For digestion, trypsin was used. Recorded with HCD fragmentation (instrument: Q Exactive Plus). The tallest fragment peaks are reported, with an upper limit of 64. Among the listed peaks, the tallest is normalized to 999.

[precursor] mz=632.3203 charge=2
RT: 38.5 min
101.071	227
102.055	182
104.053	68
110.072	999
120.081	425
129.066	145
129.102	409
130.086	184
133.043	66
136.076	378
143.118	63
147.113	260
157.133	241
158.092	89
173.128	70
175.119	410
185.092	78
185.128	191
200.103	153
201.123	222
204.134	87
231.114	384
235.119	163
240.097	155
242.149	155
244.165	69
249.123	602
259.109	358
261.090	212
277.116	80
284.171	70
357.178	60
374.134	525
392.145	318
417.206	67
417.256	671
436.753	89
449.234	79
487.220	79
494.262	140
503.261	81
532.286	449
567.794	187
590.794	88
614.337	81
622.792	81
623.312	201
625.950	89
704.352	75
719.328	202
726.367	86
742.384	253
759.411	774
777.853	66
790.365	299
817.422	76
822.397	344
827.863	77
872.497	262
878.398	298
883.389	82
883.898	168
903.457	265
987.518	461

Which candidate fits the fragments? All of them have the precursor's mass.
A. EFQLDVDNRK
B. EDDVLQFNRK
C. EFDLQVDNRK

C, i.e. EFDLQVDNRK. The matched b and y ions number 7 for A, 3 for B and 11 for C.

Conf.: 99%
Annotated peaks: 759.41 y6 | 417.26 y3 | 249.12 a2 | 374.13 b3-H2O | 987.52 y8 | 532.29 y4 | 120.08 imm F | 129.10 y1-H2O | 259.11 b2-H2O | 392.15 b3 | 872.50 y7 | 147.11 y1 | 742.38 y6-NH3 | 101.07 imm Q | 623.31 precursor-H2O²⁺ | 567.79 y9²⁺ | 130.09 y1-NH3 | 102.06 a1 | 242.15 LQ internal | 494.26 y8²⁺ | 436.75 y7²⁺ | 614.34 y5-NH3 | 277.12 b2 | 487.22 b4-H2O | 357.18 DLQ internal